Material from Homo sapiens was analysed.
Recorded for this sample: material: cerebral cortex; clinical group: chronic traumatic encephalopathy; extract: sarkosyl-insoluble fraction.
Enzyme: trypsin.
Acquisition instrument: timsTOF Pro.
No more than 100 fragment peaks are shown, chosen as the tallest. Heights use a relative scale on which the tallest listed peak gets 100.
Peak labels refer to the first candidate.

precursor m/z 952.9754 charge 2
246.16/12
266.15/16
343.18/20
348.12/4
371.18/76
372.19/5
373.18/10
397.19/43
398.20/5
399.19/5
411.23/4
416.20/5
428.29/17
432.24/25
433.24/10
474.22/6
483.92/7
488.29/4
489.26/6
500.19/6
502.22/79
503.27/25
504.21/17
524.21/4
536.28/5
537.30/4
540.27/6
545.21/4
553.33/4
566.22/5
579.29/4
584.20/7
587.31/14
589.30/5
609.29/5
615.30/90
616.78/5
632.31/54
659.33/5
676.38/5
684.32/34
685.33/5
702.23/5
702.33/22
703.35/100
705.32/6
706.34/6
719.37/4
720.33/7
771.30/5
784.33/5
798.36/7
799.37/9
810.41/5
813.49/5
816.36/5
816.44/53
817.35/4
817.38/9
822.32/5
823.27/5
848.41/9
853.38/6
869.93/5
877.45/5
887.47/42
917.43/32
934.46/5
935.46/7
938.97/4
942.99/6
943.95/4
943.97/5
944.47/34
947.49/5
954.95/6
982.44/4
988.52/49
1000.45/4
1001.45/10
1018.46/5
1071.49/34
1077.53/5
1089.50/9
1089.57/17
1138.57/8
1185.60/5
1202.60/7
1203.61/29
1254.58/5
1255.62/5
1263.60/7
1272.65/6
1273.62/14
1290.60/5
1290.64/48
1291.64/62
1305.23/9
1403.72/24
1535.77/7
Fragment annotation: y2 +AR 246.16; y3 +W 432.24; y4 +A 503.27; y5 +E 632.31; y6 +A 703.35; y7 +I 816.44; y8 +A 887.47; y9 +T 988.52; y10 +T 1089.57; y11 +N 1203.61; y12 +S 1290.64; y13 +L 1403.72; b3 +[+26.0157]-AVC[+71.0371] 371.18; b4 +M 502.22; b5 +L 615.30; b6 +S 702.33; b7 +N 816.36; b8 +T 917.43; b9 +T 1018.46; b10 +A 1089.50; b11 +I 1202.60; b12 +A 1273.62; y6-H2O 685.33; y10-H2O 2+ 536.28; y11-H2O 1185.60; y12-H2O 1272.65; b6-H2O 684.32; b7-H2O 798.36; b9-H2O 1000.45; b9-NH3 1001.45; b10-H2O 1071.49; b12-H2O 1255.62; a3 343.18; a4 474.22; a5 587.31; p-H2O 2+ 943.97; p-NH3 2+ 944.47; y12 M+1 1291.64
Top hit: [+26.0157]-AVC[+71.0371]MLSNTTAIAEAWAR
Probability: 90%
Calculated monoisotopic mass: 1903.9284 Da
Mass error: +4.1 ppm
Bonds covered: 13 of 16
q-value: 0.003
Observed mass: 1903.936 Da
Residues the ladder does not order: A1-C3, A16-R17